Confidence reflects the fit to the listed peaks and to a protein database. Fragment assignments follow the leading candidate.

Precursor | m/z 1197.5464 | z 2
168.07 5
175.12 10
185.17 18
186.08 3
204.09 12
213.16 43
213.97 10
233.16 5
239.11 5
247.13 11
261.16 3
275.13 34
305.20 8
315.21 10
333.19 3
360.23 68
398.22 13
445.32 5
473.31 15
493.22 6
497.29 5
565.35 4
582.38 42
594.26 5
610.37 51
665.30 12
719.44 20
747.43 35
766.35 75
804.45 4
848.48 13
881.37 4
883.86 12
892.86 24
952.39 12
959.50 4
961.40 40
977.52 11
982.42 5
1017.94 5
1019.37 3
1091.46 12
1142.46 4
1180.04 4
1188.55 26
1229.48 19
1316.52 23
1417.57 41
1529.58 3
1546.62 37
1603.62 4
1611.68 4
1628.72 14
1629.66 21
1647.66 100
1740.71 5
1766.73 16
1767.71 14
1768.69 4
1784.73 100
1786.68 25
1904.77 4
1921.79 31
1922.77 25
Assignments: y1 (175.12) | a2 (185.17) | b2 (213.16) | internal IF-CO (233.16) | internal HT (239.11) | internal HH-CO (247.13) | internal IF (261.16) | internal HH (275.13) | y3 (333.19) | b3 (360.23) | internal FIH (398.22) | a4 (445.32) | b4 (473.31) | y4 (493.22) | a5 (582.38) | y5 (594.26) | b5 (610.37) | y6 (665.30) | a6 (719.44) | b6 (747.43) | y7 (766.35) | b7 (848.48) | y8 (881.37) | y16-H2O 2+ (883.86) | y16 2+ (892.86) | y17-H2O 2+ (952.39) | b8-H2O (959.50) | y17 2+ (961.40) | b8 (977.52) | y9 (982.42) | y18 2+ (1017.94) | y19 2+ (1091.46) | y10 (1142.46) | precursor-H2O 2+ (1188.55) | y11 (1229.48) | y12 (1316.52) | y13 (1417.57) | y14-NH3 (1529.58) | y14 (1546.62) | b14 (1628.72) | y15-H2O (1629.66) | y15 (1647.66) | y16-H2O (1766.73) | y16-NH3 (1767.71) | y16 (1784.73) | y17-NH3 (1904.77) | y17 (1921.79)
Match: VIFIHHTETSSC[Carbamidomethyl]TDTATC[Carbamidomethyl]SAR (prob. 99%)
Elemental formula: C98H156N30O36S2; Intensity explained: 89%; Bonds covered: 18 of 20; Protein match: Peptidoglycan-recognition protein (DPMN_056893, A0A9D4CSJ6); Residues: 50-70; Residues the ladder does not order: V1-I2, S19-A20

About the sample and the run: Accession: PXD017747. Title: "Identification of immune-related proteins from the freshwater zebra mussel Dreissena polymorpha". The sample originates from Dreissena polymorpha. Peptides were produced with trypsin as the protease. Instrument of acquisition: Q Exactive HF.